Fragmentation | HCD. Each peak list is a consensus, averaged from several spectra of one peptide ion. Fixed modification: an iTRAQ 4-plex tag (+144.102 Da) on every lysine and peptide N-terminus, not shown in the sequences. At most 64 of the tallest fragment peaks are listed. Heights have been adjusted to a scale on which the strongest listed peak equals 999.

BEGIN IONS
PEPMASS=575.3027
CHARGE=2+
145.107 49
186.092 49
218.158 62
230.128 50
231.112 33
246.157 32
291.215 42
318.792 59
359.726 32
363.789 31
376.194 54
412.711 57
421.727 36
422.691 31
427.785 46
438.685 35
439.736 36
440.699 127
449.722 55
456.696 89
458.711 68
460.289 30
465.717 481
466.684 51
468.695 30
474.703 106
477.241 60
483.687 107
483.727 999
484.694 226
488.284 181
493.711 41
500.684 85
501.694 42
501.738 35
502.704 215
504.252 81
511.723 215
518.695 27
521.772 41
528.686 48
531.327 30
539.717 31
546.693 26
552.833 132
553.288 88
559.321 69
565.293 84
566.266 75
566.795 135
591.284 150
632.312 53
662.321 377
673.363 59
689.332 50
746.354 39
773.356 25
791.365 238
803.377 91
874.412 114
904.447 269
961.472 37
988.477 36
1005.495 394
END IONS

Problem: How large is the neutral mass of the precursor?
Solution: That works out to 1148.591 Da: (m/z − 1.00728) × 2.

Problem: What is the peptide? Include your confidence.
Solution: TIEANTSNR, 0.99

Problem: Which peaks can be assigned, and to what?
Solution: cleaved tag 145.107, b1 246.157, y3 376.194, a3 460.289, y4 477.241, b3 488.284, a4 531.327, b4 559.321, precursor-NH3 2+ 566.795, y5 591.284, y6 662.321, b5 673.363, y7-H2O 773.356, y7 791.365, y8 904.447

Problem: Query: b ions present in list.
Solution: b1, b3, b4 and b5.